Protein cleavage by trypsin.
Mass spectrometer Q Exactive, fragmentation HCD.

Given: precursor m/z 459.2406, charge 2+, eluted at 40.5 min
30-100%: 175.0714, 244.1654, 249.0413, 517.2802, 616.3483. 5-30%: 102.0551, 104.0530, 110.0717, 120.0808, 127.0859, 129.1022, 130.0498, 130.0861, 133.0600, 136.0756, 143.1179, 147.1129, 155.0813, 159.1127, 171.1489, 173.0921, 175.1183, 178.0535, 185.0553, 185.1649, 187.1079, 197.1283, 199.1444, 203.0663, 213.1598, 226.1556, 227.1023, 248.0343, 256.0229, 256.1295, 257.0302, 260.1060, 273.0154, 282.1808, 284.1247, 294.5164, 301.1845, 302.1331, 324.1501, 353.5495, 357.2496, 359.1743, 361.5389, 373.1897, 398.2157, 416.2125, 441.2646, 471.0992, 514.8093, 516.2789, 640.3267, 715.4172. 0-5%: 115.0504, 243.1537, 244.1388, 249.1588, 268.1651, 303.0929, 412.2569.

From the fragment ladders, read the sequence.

The precursor sits at m/z 459.2406 with charge 2+, so the neutral mass is 916.467 Da.

y ions read from the C-terminal end; the starting point is water plus a proton (19.018):
y1 147.1129: +128.0951 = K
y2 244.1654: +97.0525 = P
y3 357.2496: +113.0842 = L/I
y4 517.2802: +160.0306 = C(+57.02)
y5 616.3483: +99.0681 = V
y6 715.4172: +99.0689 = V
End of the y ladder to MH+: 202.06 = a gap that could be D + S

b ladder as read from the N-terminus, with a proton (1.007) as the base:
b2 203.0663: +202.0590 = a gap that could be A + M, or D + S
b3 302.1331: +99.0668 = V

Together the steps give [202.0590 Da]VVC(+57.02)LPK, with each open stretch written as its mass. Each L may be isoleucine.

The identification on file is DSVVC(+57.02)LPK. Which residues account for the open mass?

The gap of 202.0590 is DS, calculated 202.059.
Total: 916.469 Da calculated, 916.467 Da from the precursor.

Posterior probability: 0.99
Fragment ions: 129.1022 y1-H2O | 130.0861 y1-NH3 | 147.1129 y1 | 159.1127 internal-SV-CO | 171.1489 internal-VV-CO | 175.0714 a2 | 185.0553 b2-H2O | 187.1079 internal-SV | 199.1444 internal-VV | 203.0663 b2 | 226.1556 y2-H2O | 244.1654 y2 | 260.1060 internal-VC(+57.02) | 284.1247 b3-H2O | 302.1331 b3 | 357.2496 y3 | 359.1743 internal-VVC(+57.02) | 373.1897 internal-VC(+57.02)L | 517.2802 y4 | 616.3483 y5 | 715.4172 y6